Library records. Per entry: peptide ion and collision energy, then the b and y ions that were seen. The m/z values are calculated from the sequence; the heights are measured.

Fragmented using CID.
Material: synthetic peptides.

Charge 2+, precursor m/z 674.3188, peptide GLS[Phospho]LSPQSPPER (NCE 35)
mz:338.111, int:5, ion:b3
mz:357.182, int:1, ion:y6++
mz:401.214, int:3, ion:y3
mz:405.709, int:3, ion:y7++
mz:449.225, int:3, ion:y8++
mz:451.195, int:1, ion:b4
mz:498.267, int:72, ion:y4
mz:505.767, int:1, ion:y9++
mz:538.227, int:23, ion:b5
mz:585.299, int:21, ion:y5
mz:589.266, int:5, ion:y10++
mz:635.280, int:2, ion:b6
mz:645.808, int:33, ion:y11++
mz:713.358, int:1, ion:y6
mz:763.339, int:6, ion:b7
mz:810.410, int:100, ion:y7
mz:850.371, int:9, ion:b8
mz:897.442, int:54, ion:y8
mz:947.423, int:2, ion:b9
mz:1010.527, int:4, ion:y9
mz:1173.519, int:2, ion:b11

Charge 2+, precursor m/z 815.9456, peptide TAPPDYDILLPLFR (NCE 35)
mz:532.324, int:6, ion:y4
mz:645.408, int:2, ion:y5
mz:729.903, int:100, ion:y12++
mz:986.603, int:2, ion:y8
mz:1099.567, int:4, ion:b10

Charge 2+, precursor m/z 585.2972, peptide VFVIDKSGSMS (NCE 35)
mz:237.090, int:3, ion:y2
mz:247.144, int:54, ion:b2
mz:324.122, int:1, ion:y3
mz:346.213, int:42, ion:b3
mz:381.144, int:3, ion:y4
mz:459.297, int:18, ion:b4
mz:462.229, int:17, ion:y9++
mz:467.256, int:2, ion:b9++
mz:468.176, int:8, ion:y5
mz:532.776, int:27, ion:b10++
mz:535.763, int:6, ion:y10++
mz:574.324, int:5, ion:b5
mz:596.271, int:10, ion:y6
mz:702.419, int:6, ion:b6
mz:711.298, int:63, ion:y7
mz:789.451, int:4, ion:b7
mz:824.382, int:93, ion:y8
mz:846.472, int:5, ion:b8
mz:923.450, int:100, ion:y9
mz:933.504, int:14, ion:b9
mz:1064.544, int:5, ion:b10
mz:1070.519, int:2, ion:y10

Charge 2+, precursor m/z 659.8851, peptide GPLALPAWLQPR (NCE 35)
mz:268.166, int:2, ion:b3
mz:272.172, int:4, ion:y2
mz:339.203, int:6, ion:b4
mz:400.230, int:6, ion:y3
mz:434.245, int:6, ion:y7++
mz:452.287, int:43, ion:b5
mz:490.787, int:3, ion:y8++
mz:513.314, int:4, ion:y4
mz:620.377, int:2, ion:b7
mz:699.394, int:3, ion:y5
mz:770.431, int:2, ion:y6
mz:806.456, int:3, ion:b8
mz:867.484, int:100, ion:y7
mz:919.540, int:5, ion:b9
mz:980.568, int:10, ion:y8
mz:1047.599, int:5, ion:b10
mz:1051.605, int:5, ion:y9

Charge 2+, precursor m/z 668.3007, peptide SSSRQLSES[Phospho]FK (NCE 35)
mz:262.103, int:1, ion:b3
mz:294.181, int:14, ion:y2
mz:373.693, int:2, ion:b7++
mz:395.673, int:3, ion:y6++
mz:418.204, int:7, ion:b4
mz:459.702, int:2, ion:y7++
mz:461.180, int:10, ion:y3
mz:521.714, int:6, ion:b9++
mz:537.753, int:9, ion:y8++
mz:546.263, int:11, ion:b5
mz:581.269, int:11, ion:y9++
mz:590.222, int:10, ion:y4
mz:595.248, int:6, ion:b10++
mz:624.785, int:5, ion:y10++
mz:659.347, int:100, ion:b6
mz:677.254, int:5, ion:y5
mz:746.379, int:10, ion:b7
mz:790.338, int:5, ion:y6
mz:875.422, int:18, ion:b8
mz:918.397, int:2, ion:y7
mz:1074.498, int:2, ion:y8
mz:1189.489, int:2, ion:b10

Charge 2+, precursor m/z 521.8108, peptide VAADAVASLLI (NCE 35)
mz:171.113, int:5, ion:b2
mz:242.150, int:3, ion:b3
mz:245.186, int:33, ion:y2
mz:357.177, int:18, ion:b4
mz:358.270, int:18, ion:y3
mz:428.214, int:27, ion:b5
mz:445.302, int:26, ion:y4
mz:516.339, int:2, ion:y5
mz:527.282, int:30, ion:b6
mz:598.320, int:35, ion:b7
mz:615.408, int:12, ion:y6
mz:685.352, int:14, ion:b8
mz:686.445, int:6, ion:y7
mz:798.436, int:59, ion:b9
mz:801.472, int:3, ion:y8
mz:872.509, int:2, ion:y9
mz:911.520, int:100, ion:b10

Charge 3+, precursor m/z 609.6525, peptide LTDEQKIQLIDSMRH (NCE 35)
mz:215.139, int:5, ion:b2
mz:265.629, int:3, ion:y4++
mz:312.178, int:4, ion:y2
mz:323.142, int:2, ion:y5++
mz:330.166, int:1, ion:b3
mz:379.684, int:5, ion:y6++
mz:414.727, int:1, ion:b7++
mz:436.226, int:4, ion:y7++
mz:443.218, int:5, ion:y3
mz:459.209, int:3, ion:b4
mz:478.756, int:5, ion:b8++
mz:500.256, int:4, ion:y8++
mz:530.250, int:16, ion:y4
mz:535.298, int:7, ion:b9++
mz:556.798, int:4, ion:y9++
mz:587.267, int:7, ion:b5
mz:591.840, int:4, ion:b10++
mz:620.845, int:6, ion:y10++
mz:645.277, int:45, ion:y5
mz:649.354, int:4, ion:b11++
mz:684.874, int:8, ion:y11++
mz:692.870, int:2, ion:b12++
mz:715.362, int:3, ion:b6
mz:749.396, int:14, ion:y12++
mz:758.361, int:18, ion:y6
mz:806.909, int:100, ion:y13++
mz:828.446, int:9, ion:b7
mz:836.440, int:32, ion:b14++
mz:857.433, int:27, ion:y14++
mz:871.445, int:10, ion:y7
mz:956.505, int:6, ion:b8
mz:999.504, int:3, ion:y8
mz:1069.589, int:7, ion:b9
mz:1297.700, int:1, ion:b11

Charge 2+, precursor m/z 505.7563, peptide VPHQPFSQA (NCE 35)
mz:218.114, int:6, ion:y2
mz:305.146, int:11, ion:y3
mz:334.187, int:8, ion:b3
mz:353.687, int:3, ion:b6++
mz:397.203, int:5, ion:b7++
mz:452.214, int:54, ion:y4
mz:456.222, int:6, ion:y8++
mz:461.233, int:100, ion:b8++
mz:462.246, int:28, ion:b4
mz:549.267, int:29, ion:y5
mz:559.299, int:3, ion:b5
mz:677.325, int:8, ion:y6
mz:706.367, int:33, ion:b6
mz:793.399, int:18, ion:b7
mz:814.384, int:2, ion:y7
mz:911.437, int:1, ion:y8
mz:921.458, int:3, ion:b8

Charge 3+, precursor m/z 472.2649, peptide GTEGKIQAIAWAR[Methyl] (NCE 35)
mz:159.076, int:7, ion:b2
mz:189.135, int:5, ion:y1
mz:223.629, int:2, ion:y3++
mz:259.148, int:8, ion:y4++
mz:260.172, int:14, ion:y2
mz:288.119, int:3, ion:b3
mz:315.690, int:12, ion:y5++
mz:345.140, int:2, ion:b4
mz:351.208, int:5, ion:y6++
mz:357.693, int:8, ion:b7++
mz:393.211, int:19, ion:b8++
mz:415.238, int:5, ion:y7++
mz:446.251, int:64, ion:y3
mz:449.753, int:64, ion:b9++
mz:485.272, int:38, ion:b10++
mz:517.288, int:68, ion:y4
mz:564.338, int:43, ion:y10++
mz:578.311, int:9, ion:b11++
mz:586.320, int:5, ion:b6
mz:613.830, int:5, ion:b12++
mz:628.859, int:100, ion:y11++
mz:630.372, int:12, ion:y5
mz:679.383, int:3, ion:y12++
mz:701.409, int:8, ion:y6
mz:714.378, int:4, ion:b7
mz:785.415, int:16, ion:b8
mz:898.499, int:4, ion:b9
mz:969.536, int:1, ion:b10

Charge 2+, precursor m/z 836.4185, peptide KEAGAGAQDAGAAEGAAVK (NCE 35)
mz:246.181, int:4, ion:y2
mz:258.145, int:10, ion:b2
mz:317.218, int:16, ion:y3
mz:329.182, int:17, ion:b3
mz:386.203, int:14, ion:b4
mz:387.211, int:2, ion:y9++
mz:388.255, int:5, ion:y4
mz:414.696, int:2, ion:b9++
mz:422.730, int:2, ion:y10++
mz:445.277, int:51, ion:y5
mz:450.215, int:1, ion:b10++
mz:457.241, int:30, ion:b5
mz:478.725, int:2, ion:b11++
mz:514.262, int:17, ion:b6
mz:549.762, int:5, ion:b13++
mz:574.320, int:25, ion:y6
mz:579.791, int:1, ion:y13++
mz:585.299, int:34, ion:b7
mz:608.302, int:3, ion:y14++
mz:614.284, int:7, ion:b14++
mz:642.794, int:20, ion:b15++
mz:643.820, int:4, ion:y15++
mz:645.357, int:37, ion:y7
mz:672.331, int:5, ion:y16++
mz:678.313, int:28, ion:b16++
mz:707.850, int:33, ion:y17++
mz:713.358, int:44, ion:b8
mz:716.394, int:21, ion:y8
mz:763.366, int:16, ion:b18++
mz:772.371, int:36, ion:y18++
mz:773.415, int:79, ion:y9
mz:828.385, int:100, ion:b9
mz:844.452, int:94, ion:y10
mz:899.422, int:31, ion:b10
mz:956.443, int:13, ion:b11
mz:959.479, int:82, ion:y11
mz:1027.480, int:32, ion:b12
mz:1087.538, int:56, ion:y12
mz:1098.517, int:31, ion:b13
mz:1158.575, int:33, ion:y13
mz:1215.596, int:93, ion:y14
mz:1227.560, int:51, ion:b14
mz:1284.582, int:6, ion:b15
mz:1286.634, int:20, ion:y15
mz:1343.655, int:46, ion:y16
mz:1355.619, int:22, ion:b16
mz:1414.692, int:41, ion:y17
mz:1426.656, int:36, ion:b17
mz:1525.724, int:34, ion:b18
mz:1543.735, int:16, ion:y18

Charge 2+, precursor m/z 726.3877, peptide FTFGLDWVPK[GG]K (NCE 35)
mz:249.123, int:1, ion:b2
mz:389.251, int:3, ion:y2
mz:453.213, int:2, ion:b4
mz:486.303, int:100, ion:y3
mz:566.297, int:4, ion:b5
mz:585.372, int:19, ion:y4
mz:602.330, int:21, ion:y9++
mz:653.335, int:3, ion:b10++
mz:681.324, int:11, ion:b6
mz:771.451, int:17, ion:y5
mz:867.404, int:6, ion:b7
mz:886.478, int:25, ion:y6
mz:966.472, int:26, ion:b8
mz:999.562, int:5, ion:y7
mz:1056.584, int:10, ion:y8
mz:1203.652, int:5, ion:y9
mz:1305.663, int:6, ion:b10

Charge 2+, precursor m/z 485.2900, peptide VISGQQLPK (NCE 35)
mz:213.160, int:20, ion:b2
mz:244.166, int:11, ion:y2
mz:300.192, int:2, ion:b3
mz:357.213, int:2, ion:b4
mz:379.214, int:5, ion:y7++
mz:435.756, int:5, ion:y8++
mz:613.330, int:3, ion:b6
mz:670.388, int:5, ion:y6
mz:726.414, int:11, ion:b7
mz:757.420, int:100, ion:y7
mz:823.467, int:1, ion:b8

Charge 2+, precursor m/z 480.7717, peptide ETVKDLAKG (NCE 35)
mz:204.134, int:38, ion:y2
mz:275.171, int:12, ion:y3
mz:365.727, int:25, ion:y7++
mz:388.255, int:100, ion:y4
mz:416.250, int:50, ion:y8++
mz:443.256, int:25, ion:b8++
mz:458.261, int:12, ion:b4
mz:503.282, int:38, ion:y5
mz:573.288, int:50, ion:b5
mz:631.377, int:38, ion:y6
mz:730.446, int:25, ion:y7
mz:757.409, int:50, ion:b7